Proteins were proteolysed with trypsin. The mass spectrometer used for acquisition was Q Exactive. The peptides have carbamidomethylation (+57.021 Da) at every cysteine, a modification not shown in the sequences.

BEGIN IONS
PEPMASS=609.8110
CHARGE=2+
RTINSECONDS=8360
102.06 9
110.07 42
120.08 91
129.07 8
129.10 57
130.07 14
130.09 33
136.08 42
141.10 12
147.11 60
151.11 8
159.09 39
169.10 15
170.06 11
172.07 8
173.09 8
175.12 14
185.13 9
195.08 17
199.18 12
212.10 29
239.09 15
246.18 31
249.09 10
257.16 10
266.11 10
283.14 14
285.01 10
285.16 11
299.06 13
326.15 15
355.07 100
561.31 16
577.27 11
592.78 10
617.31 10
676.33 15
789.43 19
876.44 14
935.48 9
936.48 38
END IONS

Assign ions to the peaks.
147.11 (y1 +K), 246.18 (y2 +V), 561.31 (y4 +WE), 676.33 (y5 +D), 789.43 (y6 +L), 936.48 (y7 +F), 212.10 (b2 +NP), 283.14 (b3 +A), 129.10 (y1-H2O), 130.09 (y1-NH3), 195.08 (b2-NH3), 266.11 (b3-NH3), 141.10 (PA-CO internal), 169.10 (PA internal), 102.06 (imm(E)), 120.08 (imm(F)), 159.09 (imm(W))

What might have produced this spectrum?
NPAFLDWEVK
Est. probability: 99%
Runners-up: -

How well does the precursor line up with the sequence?
The mass error is -0.5 ppm, as the calculated m/z is 609.8113.

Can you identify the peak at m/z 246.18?
The ion y2 gives the peak at m/z 246.18; it corresponds to the last 2 residues (VK), charge 1+.